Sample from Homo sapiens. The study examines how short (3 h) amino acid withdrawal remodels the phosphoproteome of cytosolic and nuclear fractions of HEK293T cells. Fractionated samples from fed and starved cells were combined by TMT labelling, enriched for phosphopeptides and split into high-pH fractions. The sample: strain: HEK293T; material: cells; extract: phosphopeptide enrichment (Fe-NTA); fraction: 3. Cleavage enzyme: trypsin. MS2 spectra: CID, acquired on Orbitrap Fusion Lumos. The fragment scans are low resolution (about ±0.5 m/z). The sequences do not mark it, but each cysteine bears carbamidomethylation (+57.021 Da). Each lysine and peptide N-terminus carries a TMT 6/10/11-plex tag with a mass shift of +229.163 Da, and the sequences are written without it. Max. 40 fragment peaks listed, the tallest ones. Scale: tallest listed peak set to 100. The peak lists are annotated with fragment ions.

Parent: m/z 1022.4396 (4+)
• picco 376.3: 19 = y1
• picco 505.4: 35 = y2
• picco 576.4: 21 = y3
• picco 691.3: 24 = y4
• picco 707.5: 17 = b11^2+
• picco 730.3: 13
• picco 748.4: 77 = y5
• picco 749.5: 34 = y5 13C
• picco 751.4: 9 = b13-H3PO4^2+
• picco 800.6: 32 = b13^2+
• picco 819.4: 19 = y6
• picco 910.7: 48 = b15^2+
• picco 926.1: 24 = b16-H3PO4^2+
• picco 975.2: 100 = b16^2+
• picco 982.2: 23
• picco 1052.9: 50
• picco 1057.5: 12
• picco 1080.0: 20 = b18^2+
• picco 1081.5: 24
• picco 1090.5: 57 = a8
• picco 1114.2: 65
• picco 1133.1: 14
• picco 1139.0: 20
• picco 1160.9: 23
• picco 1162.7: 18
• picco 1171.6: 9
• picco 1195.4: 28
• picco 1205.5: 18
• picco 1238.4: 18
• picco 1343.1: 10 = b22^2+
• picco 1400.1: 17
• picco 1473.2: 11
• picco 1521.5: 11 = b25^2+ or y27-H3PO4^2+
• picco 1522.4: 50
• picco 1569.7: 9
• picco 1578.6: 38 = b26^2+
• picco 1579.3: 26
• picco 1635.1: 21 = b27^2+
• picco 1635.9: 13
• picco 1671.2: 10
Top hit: LDDAHS[+79.9663]LGS[+79.9663]GAGEGYEPIS[+79.9663]DDELDEILAGDAEK
Estimated confidence: 80%
Alternatives: something unlisted 20%
Precursor neutral mass: 4085.729 Da